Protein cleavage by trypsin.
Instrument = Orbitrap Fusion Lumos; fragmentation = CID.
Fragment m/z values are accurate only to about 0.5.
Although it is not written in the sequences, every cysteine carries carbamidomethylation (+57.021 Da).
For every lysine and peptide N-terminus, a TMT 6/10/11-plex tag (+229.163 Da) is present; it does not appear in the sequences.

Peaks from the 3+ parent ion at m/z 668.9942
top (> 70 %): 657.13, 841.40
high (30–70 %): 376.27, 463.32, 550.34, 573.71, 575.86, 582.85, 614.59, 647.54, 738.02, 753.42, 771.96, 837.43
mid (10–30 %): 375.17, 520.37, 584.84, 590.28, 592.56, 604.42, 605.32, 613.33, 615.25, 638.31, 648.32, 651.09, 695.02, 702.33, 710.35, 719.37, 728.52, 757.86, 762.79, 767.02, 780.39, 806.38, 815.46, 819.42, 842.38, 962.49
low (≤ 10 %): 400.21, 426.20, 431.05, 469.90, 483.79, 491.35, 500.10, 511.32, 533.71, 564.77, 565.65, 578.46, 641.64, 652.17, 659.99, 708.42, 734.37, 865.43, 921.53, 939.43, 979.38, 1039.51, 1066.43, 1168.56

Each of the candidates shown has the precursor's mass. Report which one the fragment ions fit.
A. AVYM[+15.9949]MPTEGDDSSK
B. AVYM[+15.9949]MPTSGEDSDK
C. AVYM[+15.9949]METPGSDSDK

Answer: A
Matched ions (b and y): 13 for A, 10 for B and 11 for C.

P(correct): 95%
Fragment matches: 841.40 [b(5)] | 771.96 [b(12)^2+] | 575.86 [b(8)-H2O^2+] | 463.32 [y(2)] | 376.27 [y(1)] | 582.85 [y(9)^2+] | 550.34 [y(3)] | 837.43 [y(6)] | 806.38 [b(13)-H2O^2+] | 710.35 [b(4)] | 842.38 [b(5) isotope] | 728.52 [b(11)^2+] | 780.39 [y(5)] | 604.42 [b(9)-H2O^2+] | 719.37 [b(11)-H2O^2+] | 762.79 [b(12)-H2O^2+] | 584.84 [b(8)^2+] | 815.46 [b(13)^2+] | 520.37 [b(7)^2+] | 613.33 [b(9)^2+] | 819.42 [y(6)-H2O] | 511.32 [b(7)-H2O^2+] | 1039.51 [b(7)] | 1168.56 [b(8)] | 483.79 [y(7)^2+] | 921.53 [b(6)-NH3] | 400.21 [b(2)]